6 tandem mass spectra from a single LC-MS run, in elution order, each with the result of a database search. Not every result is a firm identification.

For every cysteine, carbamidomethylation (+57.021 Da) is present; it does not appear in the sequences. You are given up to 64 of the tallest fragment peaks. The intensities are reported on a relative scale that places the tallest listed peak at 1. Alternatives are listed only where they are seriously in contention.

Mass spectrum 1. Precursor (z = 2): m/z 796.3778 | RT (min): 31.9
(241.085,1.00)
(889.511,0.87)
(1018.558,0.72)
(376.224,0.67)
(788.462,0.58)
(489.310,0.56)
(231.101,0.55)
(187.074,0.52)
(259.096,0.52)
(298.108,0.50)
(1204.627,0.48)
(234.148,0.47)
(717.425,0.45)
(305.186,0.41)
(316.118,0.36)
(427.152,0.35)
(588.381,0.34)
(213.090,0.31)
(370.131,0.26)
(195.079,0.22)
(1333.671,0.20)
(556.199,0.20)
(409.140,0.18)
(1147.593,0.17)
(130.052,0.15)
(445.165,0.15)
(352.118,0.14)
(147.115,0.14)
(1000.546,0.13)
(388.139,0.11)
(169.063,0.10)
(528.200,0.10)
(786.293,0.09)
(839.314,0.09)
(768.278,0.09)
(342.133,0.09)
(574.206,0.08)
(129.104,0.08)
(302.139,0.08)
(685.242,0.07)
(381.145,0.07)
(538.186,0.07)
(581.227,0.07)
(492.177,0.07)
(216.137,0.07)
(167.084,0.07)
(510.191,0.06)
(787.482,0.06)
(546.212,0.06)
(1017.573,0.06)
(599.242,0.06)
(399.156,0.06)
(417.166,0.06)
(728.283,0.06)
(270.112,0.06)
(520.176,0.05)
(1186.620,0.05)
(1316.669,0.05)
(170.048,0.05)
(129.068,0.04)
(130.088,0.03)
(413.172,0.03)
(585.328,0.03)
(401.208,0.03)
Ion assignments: 147.115 is y1; 234.148 is y2; 305.186 is y3; 376.224 is y4; 489.310 is y5; 588.381 is y6; 717.425 is y7; 788.462 is y8; 889.511 is y9; 1018.558 is y10; 1147.593 is y11; 1204.627 is y12; 1333.671 is y13; 259.096 is b2; 388.139 is b3; 445.165 is b4; 574.206 is b5; 129.104 is y1-H2O; 130.088 is y1-NH3; 216.137 is y2-H2O; 1000.546 is y10-H2O; 1186.620 is y12-H2O; 241.085 is b2-H2O; 370.131 is b3-H2O; 427.152 is b4-H2O; 556.199 is b5-H2O; 685.242 is b6-H2O; 786.293 is b7-H2O; 231.101 is a2; 417.166 is a4; 546.212 is a5; 169.063 is internal-EG-H2O; 187.074 is internal-EG; 298.108 is internal-EEG-H2O; 302.139 is internal-ETA; 316.118 is internal-EEG; 401.208 is internal-TAQ[Deamidated]V
Putative peptide: EEEGEETAQ[Deamidated]VLAASK (confidence 0.99)
Residues whose order the peaks leave open: none

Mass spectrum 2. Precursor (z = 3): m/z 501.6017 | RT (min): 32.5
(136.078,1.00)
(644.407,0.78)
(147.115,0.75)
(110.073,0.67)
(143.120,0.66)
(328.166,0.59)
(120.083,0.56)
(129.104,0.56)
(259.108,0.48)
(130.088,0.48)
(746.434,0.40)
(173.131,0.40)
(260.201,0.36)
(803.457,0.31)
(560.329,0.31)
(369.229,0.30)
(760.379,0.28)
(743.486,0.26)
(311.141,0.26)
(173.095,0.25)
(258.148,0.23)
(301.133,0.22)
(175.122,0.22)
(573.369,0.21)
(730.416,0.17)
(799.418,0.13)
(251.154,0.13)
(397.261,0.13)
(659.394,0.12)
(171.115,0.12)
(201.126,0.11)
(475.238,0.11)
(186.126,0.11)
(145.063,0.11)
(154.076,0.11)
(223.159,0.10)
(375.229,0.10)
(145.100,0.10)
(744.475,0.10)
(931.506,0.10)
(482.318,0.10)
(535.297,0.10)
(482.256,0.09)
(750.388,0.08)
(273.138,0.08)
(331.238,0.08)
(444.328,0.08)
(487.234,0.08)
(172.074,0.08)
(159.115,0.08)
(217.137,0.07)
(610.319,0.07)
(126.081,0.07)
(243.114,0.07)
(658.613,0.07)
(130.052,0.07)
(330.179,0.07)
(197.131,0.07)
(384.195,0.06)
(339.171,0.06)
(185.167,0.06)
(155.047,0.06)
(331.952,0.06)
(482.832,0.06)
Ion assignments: 147.115 is y1; 260.201 is y2; 331.238 is y3; 444.328 is y4; 573.369 is y5; 644.407 is y6; 129.104 is y1-H2O; 130.088 is y1-NH3
Putative peptide: ESQRSGN[Deamidated]VAELALK (confidence 0.50); or ESQ[Deamidated]RSGNVAELALK (confidence 0.40)

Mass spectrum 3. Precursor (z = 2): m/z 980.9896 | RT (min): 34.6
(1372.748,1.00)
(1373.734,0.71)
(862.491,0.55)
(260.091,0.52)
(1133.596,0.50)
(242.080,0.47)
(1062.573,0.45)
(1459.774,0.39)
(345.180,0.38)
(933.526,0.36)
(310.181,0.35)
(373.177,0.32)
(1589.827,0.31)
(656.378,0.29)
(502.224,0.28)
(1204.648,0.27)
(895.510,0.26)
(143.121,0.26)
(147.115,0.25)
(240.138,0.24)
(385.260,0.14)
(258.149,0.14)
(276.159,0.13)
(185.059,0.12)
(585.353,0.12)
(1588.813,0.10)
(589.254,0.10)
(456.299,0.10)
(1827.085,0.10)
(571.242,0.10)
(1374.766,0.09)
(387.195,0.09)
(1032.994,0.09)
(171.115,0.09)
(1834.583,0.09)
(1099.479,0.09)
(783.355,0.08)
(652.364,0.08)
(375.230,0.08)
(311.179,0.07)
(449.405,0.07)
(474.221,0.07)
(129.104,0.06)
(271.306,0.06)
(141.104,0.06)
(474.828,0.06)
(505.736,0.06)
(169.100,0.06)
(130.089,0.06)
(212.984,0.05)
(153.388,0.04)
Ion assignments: 147.115 is y1; 310.181 is y2; 862.491 is y7; 933.526 is y8; 1062.573 is y9; 1133.596 is y10; 1204.648 is y11; 1372.748 is y13; 1459.774 is y14; 1588.813 is y15; 260.091 is b3; 373.177 is b4; 502.224 is b5; 589.254 is b6; 129.104 is y1-H2O; 130.089 is y1-NH3; 185.059 is b2-H2O; 242.080 is b3-H2O; 571.242 is b6-H2O; 345.180 is a4; 141.104 is internal-PA-CO; 143.121 is internal-GL-CO; 169.100 is internal-PA; 171.115 is internal-GL; 240.138 is internal-PAA; 258.149 is internal-SGL; 387.195 is internal-SGLE
Putative peptide: DSGLESPAAAEAPLRGQ[Deamidated]YK (confidence 0.99)
Residues whose order the peaks leave open: D1-G3, P7-A8, P13-Q17

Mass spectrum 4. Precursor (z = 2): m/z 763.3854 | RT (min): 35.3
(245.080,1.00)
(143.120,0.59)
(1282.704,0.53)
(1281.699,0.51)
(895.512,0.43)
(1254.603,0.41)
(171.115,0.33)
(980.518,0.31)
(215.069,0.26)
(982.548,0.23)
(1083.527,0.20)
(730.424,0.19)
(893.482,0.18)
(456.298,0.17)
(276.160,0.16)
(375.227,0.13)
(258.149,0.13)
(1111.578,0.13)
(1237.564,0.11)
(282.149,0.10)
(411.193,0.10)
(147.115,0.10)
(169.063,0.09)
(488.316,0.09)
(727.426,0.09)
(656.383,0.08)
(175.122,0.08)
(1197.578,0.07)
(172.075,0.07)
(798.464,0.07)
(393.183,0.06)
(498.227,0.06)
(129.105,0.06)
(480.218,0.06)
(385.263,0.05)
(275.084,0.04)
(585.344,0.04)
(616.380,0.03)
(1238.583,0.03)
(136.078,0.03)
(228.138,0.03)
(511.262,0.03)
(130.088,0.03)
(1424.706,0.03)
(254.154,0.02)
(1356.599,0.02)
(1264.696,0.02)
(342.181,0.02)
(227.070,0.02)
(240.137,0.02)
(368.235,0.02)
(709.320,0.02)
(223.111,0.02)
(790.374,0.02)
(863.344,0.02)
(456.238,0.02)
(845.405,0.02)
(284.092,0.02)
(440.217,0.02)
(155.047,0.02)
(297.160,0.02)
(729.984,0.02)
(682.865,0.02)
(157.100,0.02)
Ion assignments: 175.122 is y1; 385.263 is y3; 456.298 is y4; 585.344 is y5; 656.383 is y6; 727.426 is y7; 798.464 is y8; 895.512 is y9; 982.548 is y10; 1281.699 is y13; 245.080 is b2; 368.235 is y3-NH3; 227.070 is b2-H2O; 284.092 is b3-H2O; 240.137 is internal-PAA; 258.149 is internal-SGL; 440.217 is internal-PAAAE; 511.262 is internal-PAAAEA; 1282.704 is y13 isotope
Putative peptide: [Acetyl]-DSGLESPAAAEAPLR (confidence 0.99)
Residues whose order the peaks leave open: D1-S2, G3-E5, P13-L14

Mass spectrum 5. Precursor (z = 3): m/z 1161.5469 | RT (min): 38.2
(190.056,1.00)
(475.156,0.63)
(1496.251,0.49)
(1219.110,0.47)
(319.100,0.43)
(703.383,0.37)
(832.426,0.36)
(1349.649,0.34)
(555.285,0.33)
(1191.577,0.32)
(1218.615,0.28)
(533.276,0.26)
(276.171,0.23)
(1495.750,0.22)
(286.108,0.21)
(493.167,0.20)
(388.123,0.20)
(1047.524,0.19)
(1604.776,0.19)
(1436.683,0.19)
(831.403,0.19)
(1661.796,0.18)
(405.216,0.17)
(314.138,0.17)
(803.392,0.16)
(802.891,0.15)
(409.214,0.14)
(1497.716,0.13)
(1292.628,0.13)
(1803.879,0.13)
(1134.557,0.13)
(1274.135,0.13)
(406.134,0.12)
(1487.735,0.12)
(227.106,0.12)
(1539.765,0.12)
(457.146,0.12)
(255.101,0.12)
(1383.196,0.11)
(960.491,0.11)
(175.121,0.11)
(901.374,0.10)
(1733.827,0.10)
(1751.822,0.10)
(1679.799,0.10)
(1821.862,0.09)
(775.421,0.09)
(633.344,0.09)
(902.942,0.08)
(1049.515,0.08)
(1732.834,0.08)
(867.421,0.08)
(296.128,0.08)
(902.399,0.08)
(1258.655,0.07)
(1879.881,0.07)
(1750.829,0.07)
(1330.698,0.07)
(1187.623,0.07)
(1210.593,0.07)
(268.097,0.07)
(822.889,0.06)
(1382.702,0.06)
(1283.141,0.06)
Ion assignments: 175.121 is y1; 276.171 is y2; 405.216 is y3; 533.276 is y4; 703.383 is y6; 832.426 is y7; 960.491 is y8; 1047.524 is y9; 1134.557 is y10; 1191.577 is y11; 1292.628 is y12; 1349.649 is y13; 1436.683 is y14; 1604.776 is y16; 802.891 is y16²⁺; 1661.796 is y17; 831.403 is y17²⁺; 1732.834 is y18; 1803.879 is y19; 1218.615 is y25²⁺; 1382.702 is y28²⁺; 1495.750 is y30²⁺; 190.056 is b1; 319.100 is b2; 406.134 is b3; 493.167 is b4; 1750.829 is b16; 1821.862 is b17; 822.889 is y17-NH3²⁺; 1274.135 is y26-NH3²⁺; 255.101 is b2-CH4SO; 388.123 is b3-H2O; 475.156 is b4-H2O; 901.374 is b8-H2O; 227.106 is internal-PE; 296.128 is internal-SPE-H2O; 314.138 is internal-SPE; 555.285 is internal-PESLQ; 633.344 is internal-PLEHGV; 803.392 is y16²⁺ isotope; 1219.110 is y25²⁺ isotope; 1383.196 is y28²⁺ isotope; 1496.251 is y30²⁺ isotope; 1733.827 is y18 isotope; 1751.822 is b16 isotope
Putative peptide: [Acetyl]-M[Oxidation]ESSPESLQPLEHGVAAGPASGTGSSQEGLQETR (confidence 0.99)
Residues whose order the peaks leave open: P5-E6, S7-Q9, P10-V15, P19-A20, G29-L30

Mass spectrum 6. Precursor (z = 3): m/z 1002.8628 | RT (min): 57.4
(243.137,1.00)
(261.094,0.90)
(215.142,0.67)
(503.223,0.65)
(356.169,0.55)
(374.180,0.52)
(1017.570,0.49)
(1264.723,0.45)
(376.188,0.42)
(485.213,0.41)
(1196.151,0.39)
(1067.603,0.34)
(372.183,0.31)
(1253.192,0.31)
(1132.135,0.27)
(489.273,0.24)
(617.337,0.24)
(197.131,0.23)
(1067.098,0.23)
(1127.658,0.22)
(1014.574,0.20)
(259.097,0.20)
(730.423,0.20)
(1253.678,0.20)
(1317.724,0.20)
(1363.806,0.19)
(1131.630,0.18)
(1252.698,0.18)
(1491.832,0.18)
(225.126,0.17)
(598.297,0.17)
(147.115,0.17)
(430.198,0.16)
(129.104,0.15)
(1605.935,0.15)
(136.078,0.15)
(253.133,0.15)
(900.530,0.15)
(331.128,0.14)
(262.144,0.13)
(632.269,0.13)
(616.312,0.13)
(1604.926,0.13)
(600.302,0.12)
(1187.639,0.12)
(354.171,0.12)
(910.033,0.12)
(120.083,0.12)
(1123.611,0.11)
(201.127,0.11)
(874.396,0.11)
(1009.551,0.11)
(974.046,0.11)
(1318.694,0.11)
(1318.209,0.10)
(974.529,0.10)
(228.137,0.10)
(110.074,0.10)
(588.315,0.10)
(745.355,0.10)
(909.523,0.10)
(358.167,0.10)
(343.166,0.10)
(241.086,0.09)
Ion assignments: 147.115 is y1; 262.144 is y2; 376.188 is y3; 489.273 is y4; 617.337 is y5; 730.423 is y6; 900.530 is y8; 1014.574 is y9; 1127.658 is y10; 1264.723 is y11; 1363.806 is y12; 1491.832 is y13; 1604.926 is y14; 909.523 is y16²⁺; 974.046 is y17²⁺; 1017.570 is y18²⁺; 1067.098 is y19²⁺; 1131.630 is y20²⁺; 1196.151 is y21²⁺; 1252.698 is y22²⁺; 243.137 is b2; 374.180 is b3; 503.223 is b4; 616.312 is b5; 745.355 is b6; 874.396 is b7; 129.104 is y1-H2O; 600.302 is y5-NH3; 1187.639 is y21-NH3²⁺; 225.126 is b2-H2O; 356.169 is b3-H2O; 485.213 is b4-H2O; 598.297 is b5-H2O; 215.142 is a2; 588.315 is a5; 228.137 is internal-QV; 241.086 is internal-EE-H2O; 259.097 is internal-EE; 261.094 is internal-ME; 331.128 is internal-SEN; 343.166 is internal-ENV; 354.171 is internal-EIE-H2O; 358.167 is internal-EEV; 372.183 is internal-EIE; 430.198 is internal-VSEN; 110.074 is imm. H; 1067.603 is y19²⁺ isotope; 1132.135 is y20²⁺ isotope; 1253.192 is y22²⁺ isotope; 1605.935 is y14 isotope
Putative peptide: ELMEIEEVSENVLQVHLNGLLQINDK (confidence 0.99)
Residues whose order the peaks leave open: E1-L2, N11-V12, G19-L20

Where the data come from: The origin of the sample is Homo sapiens. Proteins were digested with trypsin. Frag. method: HCD.